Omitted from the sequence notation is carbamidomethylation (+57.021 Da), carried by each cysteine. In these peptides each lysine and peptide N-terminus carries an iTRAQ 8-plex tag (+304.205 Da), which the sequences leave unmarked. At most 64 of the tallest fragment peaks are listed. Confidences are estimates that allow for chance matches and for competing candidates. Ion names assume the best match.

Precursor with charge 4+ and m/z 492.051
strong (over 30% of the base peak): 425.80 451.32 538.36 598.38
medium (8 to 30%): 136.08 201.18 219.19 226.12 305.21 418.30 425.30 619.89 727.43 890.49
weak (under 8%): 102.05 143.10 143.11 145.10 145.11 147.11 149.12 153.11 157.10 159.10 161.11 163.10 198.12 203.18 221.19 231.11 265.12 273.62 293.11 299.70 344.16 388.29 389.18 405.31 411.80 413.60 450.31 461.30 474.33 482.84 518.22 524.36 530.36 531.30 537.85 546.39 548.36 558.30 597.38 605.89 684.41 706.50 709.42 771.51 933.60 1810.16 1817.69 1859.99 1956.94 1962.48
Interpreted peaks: 451.32 is y1, 598.38 is y2, 299.70 is y2^2+, 727.43 is y3, 890.49 is y4, 558.30 is y6^2+, 418.30 is b1, 425.80 is b2^2+, 474.33 is b3^2+, 538.36 is b4^2+, 619.89 is b5^2+, 684.41 is b6^2+, 709.42 is y3-18, 198.12 is internal-PQ-28, 226.12 is internal-PQ, 265.12 is internal-YE-28, 293.11 is internal-YE, 389.18 is internal-PQY, 518.22 is internal-PQYE, 530.36 is internal-KP, 102.05 is imm. E, 136.08 is imm. Y, 305.21 is intact tag
Sequence: IKPQYEFK
ID confidence: very high
PTMs: only the fixed ones
Molecular formula: C72[13C]21H149N20[15N]3O22
Matched intensity: 69%
Observed mass: 1964.175 Da

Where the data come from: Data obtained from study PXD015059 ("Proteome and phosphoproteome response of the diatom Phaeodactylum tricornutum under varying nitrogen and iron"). The sample under study is from Phaeodactylum tricornutum. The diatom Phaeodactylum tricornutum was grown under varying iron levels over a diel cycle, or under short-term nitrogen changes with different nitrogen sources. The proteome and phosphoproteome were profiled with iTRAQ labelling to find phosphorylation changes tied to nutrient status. Experimental condition: material: cells; fraction: fraction 1. Instrument = LTQ Orbitrap Velos.